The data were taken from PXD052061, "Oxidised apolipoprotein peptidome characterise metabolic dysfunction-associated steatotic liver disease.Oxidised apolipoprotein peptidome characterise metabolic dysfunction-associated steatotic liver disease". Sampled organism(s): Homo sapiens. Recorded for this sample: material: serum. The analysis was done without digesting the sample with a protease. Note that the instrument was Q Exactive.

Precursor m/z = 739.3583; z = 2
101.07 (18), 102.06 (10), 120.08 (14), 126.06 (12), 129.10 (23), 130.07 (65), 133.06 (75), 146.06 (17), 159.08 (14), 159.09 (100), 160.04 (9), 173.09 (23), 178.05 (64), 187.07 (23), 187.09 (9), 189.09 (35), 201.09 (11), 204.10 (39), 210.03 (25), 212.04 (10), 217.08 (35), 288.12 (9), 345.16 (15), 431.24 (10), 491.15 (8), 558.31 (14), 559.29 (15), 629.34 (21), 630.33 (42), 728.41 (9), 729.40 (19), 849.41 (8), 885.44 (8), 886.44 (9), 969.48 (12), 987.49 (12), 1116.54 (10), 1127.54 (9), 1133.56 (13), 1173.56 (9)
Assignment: TGWGNLKETWTAN (confidence 99%)
Chemical formula: C66H96N18O21
Mass error: +1.6 ppm
Intensity explained: 41%
Backbone bonds with an ion: 8 of 12
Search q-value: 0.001
From protein: Prothrombin (F2, P00734)
Location: 502-514
Protein's organism: Homo sapiens
Observed mass: 1476.702 Da
Order taken from the database: T1-G2, G4-L6, K7-E8
Peaks accounted for:
102.06,Imm-E
133.06,y1
159.08,b2
159.09,Imm-W
187.07,y2-NH3
204.10,y2
288.12,y3-NH3
345.16,b3
849.41,y7
886.44,b8
969.48,b9-H2O
987.49,b9
1116.54,y10-NH3
1133.56,y10
1173.56,b10